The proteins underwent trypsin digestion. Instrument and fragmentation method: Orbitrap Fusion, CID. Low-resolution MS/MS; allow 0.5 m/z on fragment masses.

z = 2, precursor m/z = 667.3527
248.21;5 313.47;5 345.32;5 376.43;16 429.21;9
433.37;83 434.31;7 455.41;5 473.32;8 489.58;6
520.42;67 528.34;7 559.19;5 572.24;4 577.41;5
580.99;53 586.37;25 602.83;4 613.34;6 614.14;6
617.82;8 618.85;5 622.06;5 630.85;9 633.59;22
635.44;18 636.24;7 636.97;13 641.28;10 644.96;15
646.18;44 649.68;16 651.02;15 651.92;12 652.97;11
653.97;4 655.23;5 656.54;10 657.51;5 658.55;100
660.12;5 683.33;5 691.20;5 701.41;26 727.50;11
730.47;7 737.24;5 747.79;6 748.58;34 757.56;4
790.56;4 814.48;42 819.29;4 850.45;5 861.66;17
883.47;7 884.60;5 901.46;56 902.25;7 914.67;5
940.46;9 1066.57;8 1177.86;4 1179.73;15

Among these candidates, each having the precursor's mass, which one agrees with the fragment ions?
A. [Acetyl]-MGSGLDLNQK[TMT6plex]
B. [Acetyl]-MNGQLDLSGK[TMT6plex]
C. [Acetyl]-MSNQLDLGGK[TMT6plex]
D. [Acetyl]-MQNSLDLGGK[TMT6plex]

Option B. The b and y ions that match come to 4 for A, 13 for B, 4 for C and 4 for D.

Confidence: high
Assignments:
345.32,b3+
376.43,y1+
433.37,y2+
434.31,y2+ isotope
455.41,b4-H2O+
473.32,b4+
520.42,y3+
580.99,y9++
586.37,b5+
633.59,y4+
658.55,parent-H2O++
683.33,b6-H2O+
701.41,b6+
730.47,y5-H2O+
748.58,y5+
814.48,b7+
861.66,y6+
883.47,b8-H2O+
901.46,b8+
940.46,b9-H2O+